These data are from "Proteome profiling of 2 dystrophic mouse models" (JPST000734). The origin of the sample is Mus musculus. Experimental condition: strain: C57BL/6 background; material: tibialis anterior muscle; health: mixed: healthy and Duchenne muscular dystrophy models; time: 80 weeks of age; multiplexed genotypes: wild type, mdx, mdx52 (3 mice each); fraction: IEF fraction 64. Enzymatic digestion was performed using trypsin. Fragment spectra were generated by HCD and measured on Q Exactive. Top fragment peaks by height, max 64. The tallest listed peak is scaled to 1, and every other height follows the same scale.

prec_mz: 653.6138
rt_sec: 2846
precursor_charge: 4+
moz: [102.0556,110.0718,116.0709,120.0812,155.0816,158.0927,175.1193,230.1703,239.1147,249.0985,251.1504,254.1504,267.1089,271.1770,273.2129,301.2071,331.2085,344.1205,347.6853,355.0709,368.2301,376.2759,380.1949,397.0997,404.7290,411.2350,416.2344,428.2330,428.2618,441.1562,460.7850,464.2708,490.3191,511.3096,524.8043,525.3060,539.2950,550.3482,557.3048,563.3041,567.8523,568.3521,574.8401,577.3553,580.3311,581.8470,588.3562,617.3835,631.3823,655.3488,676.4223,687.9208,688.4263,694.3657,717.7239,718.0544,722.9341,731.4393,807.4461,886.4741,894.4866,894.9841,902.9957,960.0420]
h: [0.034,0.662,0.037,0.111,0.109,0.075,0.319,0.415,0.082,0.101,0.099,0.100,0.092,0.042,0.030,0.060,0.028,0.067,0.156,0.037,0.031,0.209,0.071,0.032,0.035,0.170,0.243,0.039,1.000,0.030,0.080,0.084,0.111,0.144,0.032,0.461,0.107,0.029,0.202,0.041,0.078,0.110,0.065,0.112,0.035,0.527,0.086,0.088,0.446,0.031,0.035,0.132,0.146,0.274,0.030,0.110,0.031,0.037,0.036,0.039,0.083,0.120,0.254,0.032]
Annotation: 175.1193 y1 | 331.2085 y3 | 428.2618 y4 | 557.3048 y5 | 694.3657 y6 | 347.6853 y6++ | 807.4461 y7 | 301.2071 b1 | 416.2344 b2 | 563.3041 b3 | 460.7850 b4++ | 525.3060 b5++ | 581.8470 b6++ | 631.3823 b7++ | 687.9208 b8++ | 731.4393 b9++ | 902.9957 b12++ | 158.0927 y1-NH3 | 411.2350 y4-NH3 | 539.2950 y5-H2O | 894.4866 b12-NH3++ | 273.2129 a1 | 155.0816 int PG | 239.1147 int HE-CO | 249.0985 int HE-H2O | 251.1504 int LH | 254.1504 int PGV | 267.1089 int HE | 344.1205 int NND | 380.1949 int LHE | 102.0556 imm. E | 110.0718 imm. H | 120.0812 imm. F | 230.1703 intact tag | 688.4263 b8++ isotope | 894.9841 b12-NH3++ isotope
Best match: (+229.16)-ADFK(+229.16)ELVLSNNDLHEPGVR
Probability correct: 99%
PTMs: a TMT 6/10/11-plex tag on the N-terminus and a TMT 6/10/11-plex tag on K4 | Molecular formula: C110[13C]8H189N29[15N]2O35 | Calculated monoisotopic mass: 2610.4171 Da | Mass error: +3.4 ppm | Protein's organism: Mus musculus | Precursor neutral mass: 2610.426 Da